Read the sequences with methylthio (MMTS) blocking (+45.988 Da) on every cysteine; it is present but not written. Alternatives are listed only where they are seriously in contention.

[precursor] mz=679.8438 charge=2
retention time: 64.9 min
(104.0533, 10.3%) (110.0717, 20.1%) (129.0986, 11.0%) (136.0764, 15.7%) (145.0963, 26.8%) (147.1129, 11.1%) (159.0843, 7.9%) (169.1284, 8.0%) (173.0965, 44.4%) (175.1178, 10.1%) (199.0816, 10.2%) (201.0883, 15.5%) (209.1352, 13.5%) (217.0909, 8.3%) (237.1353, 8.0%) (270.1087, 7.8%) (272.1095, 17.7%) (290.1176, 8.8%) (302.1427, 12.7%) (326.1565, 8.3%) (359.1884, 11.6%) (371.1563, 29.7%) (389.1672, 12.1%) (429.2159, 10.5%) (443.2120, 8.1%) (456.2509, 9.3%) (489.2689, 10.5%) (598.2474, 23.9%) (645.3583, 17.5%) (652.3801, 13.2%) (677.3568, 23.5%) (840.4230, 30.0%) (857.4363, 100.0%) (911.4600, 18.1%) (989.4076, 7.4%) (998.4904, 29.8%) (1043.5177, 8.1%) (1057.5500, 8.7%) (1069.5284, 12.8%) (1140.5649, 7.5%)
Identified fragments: 147.1129 -> y(1), 489.2689 -> y(5), 645.3583 -> y(7), 857.4363 -> y(9), 1057.5500 -> y(11), 389.1672 -> b(4), 371.1563 -> b(4)-H2O, 145.0963 -> a(2), 270.1087 -> internal PDG
Peptide: TAESIPDGVGGDIK [0.90]
Elemental formula: C57H95N15O23; Explained intensity: 34%; Bond coverage: 6 of 13; Taxon: Gallus gallus

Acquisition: Material from Gallus gallus was analysed. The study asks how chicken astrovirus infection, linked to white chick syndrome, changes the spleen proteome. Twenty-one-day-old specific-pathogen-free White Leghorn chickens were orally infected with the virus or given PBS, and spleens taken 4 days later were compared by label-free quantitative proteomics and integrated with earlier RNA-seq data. Digest: trypsin. Analysis was carried out on Q Exactive.